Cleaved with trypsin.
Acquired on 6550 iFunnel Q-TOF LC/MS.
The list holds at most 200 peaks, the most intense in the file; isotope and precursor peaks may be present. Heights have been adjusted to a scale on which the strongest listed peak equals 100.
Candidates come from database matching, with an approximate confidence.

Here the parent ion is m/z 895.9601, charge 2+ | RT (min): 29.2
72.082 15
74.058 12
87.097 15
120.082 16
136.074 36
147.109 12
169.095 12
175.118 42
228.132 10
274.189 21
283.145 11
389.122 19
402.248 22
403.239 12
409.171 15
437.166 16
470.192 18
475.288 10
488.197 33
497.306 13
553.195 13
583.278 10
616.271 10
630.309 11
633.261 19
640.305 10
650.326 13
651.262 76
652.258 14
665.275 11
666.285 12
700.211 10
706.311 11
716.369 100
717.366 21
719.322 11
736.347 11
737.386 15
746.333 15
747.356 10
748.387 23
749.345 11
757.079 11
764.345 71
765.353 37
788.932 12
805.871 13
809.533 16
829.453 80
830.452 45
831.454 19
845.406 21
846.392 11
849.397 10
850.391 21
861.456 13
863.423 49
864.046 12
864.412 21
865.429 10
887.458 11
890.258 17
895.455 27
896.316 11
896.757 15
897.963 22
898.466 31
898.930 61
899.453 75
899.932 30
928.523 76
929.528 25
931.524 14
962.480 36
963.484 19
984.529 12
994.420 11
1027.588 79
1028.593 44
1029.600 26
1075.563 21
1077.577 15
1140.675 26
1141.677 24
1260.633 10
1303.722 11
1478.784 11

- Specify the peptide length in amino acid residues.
  Number of residues: 16.

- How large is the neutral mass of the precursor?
  The m/z less the proton mass (1.00728), all multiplied by 2, is 1789.906 Da.

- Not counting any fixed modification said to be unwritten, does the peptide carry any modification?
  Modifications to report: none.

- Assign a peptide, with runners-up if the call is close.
  1) VDTGDYIVVINAEQVR (very strong)

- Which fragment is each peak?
  72.08 immonium V
136.07 immonium Y
175.12 y1
228.13 int. IN
274.19 y2
402.25 y3
437.17 int. TGDY
470.19 b5-H2O
475.29 int. YIVV
488.20 b5
633.26 b6-H2O
651.26 b6
716.37 y6
717.37 y6 iso1
736.35 a7
746.33 b7-H2O
764.35 b7
765.35 b7 iso1
788.93 y14++
829.45 y7
830.45 y7 iso1
831.45 y7 iso2
845.41 b8-H2O
863.42 b8
887.46 precursor-NH3++
928.52 y8
929.53 y8 iso1
962.48 b9
963.48 b9 iso1
1027.59 y9
1028.59 y9 iso1
1029.60 y9 iso2
1075.56 b10
1140.68 y10
1141.68 y10 iso1
1260.63 b12
1303.72 y11